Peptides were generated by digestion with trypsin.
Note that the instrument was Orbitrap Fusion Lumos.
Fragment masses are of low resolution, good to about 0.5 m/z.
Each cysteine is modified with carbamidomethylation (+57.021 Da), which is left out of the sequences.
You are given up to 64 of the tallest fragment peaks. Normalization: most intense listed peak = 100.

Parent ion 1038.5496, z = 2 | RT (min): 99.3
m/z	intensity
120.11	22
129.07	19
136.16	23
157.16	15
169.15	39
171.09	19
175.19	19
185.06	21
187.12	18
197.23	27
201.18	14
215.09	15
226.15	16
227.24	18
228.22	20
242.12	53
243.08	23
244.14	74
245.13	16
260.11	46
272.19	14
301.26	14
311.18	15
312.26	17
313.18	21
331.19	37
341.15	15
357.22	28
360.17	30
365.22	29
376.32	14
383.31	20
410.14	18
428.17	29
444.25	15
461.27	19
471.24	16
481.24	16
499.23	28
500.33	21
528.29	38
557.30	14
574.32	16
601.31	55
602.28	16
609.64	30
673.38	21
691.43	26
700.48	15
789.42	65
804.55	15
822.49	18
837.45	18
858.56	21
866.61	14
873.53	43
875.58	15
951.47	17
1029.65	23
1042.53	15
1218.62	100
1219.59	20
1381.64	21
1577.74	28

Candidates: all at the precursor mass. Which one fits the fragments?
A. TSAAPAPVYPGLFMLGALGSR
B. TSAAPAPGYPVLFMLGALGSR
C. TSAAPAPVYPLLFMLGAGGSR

Answer: A
Ion matches (b and y): 16 for A, 11 for B and 14 for C.

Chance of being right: 99%
Marked peaks:
mz,ion
1218.62,y12
244.14,y2-H2O
789.42,y15 2+
242.12,b3-H2O
260.11,b3
873.53,y17 2+
331.19,b4
609.64,y12 2+
428.17,b5
499.23,b6
1577.74,y15
691.43,y13 2+
1029.65,p-H2O 2+
136.16,Imm-Y
120.11,Imm-F
1381.64,y13
313.18,b4-H2O
673.38,y7
1219.59,y12 M+1
171.09,b2-H2O
175.19,y1
410.14,b5-H2O
951.47,y9
481.24,b6-H2O
471.24,a6
157.16,y1-H2O